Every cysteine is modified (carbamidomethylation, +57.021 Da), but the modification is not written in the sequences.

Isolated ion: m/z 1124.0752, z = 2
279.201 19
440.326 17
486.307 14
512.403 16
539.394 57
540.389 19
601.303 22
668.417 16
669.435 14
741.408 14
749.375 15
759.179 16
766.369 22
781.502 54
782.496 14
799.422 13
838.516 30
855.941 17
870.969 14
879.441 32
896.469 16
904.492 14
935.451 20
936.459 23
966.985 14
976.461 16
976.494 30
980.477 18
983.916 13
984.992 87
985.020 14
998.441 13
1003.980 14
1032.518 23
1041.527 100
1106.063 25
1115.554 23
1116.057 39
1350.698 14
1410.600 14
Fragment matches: 766.369 = y7, 879.441 = y8 +L, 980.477 = y9 +T, 668.417 = b6, 781.502 = b7 +I, 838.516 = b8 +G, 741.408 = b14++, 935.451 = b18++, 984.992 = b19++ +V, 1041.527 = b20++ +L, 1350.698 = b13-H2O, 976.494 = b19-NH3++, 1032.518 = b20-H2O++, 1115.554 = p-NH3++, 782.496 = b7 13C, 1116.057 = p-NH3++ 13C
Candidates:
* GLRIVEIGDENATLDGTDVLF (0.90)
Modified residues: none; Calculated mass: 2246.1430 Da; Bond coverage: 9 of 20; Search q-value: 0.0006; Neutral mass: 2246.136 Da

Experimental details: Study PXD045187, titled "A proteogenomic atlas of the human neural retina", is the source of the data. organism=Homo sapiens. Recorded for this sample: material: neural retina; clinical group: healthy (no visual impairment). The proteins had been digested by chymotrypsin. These spectra were measured on timsTOF Pro 2.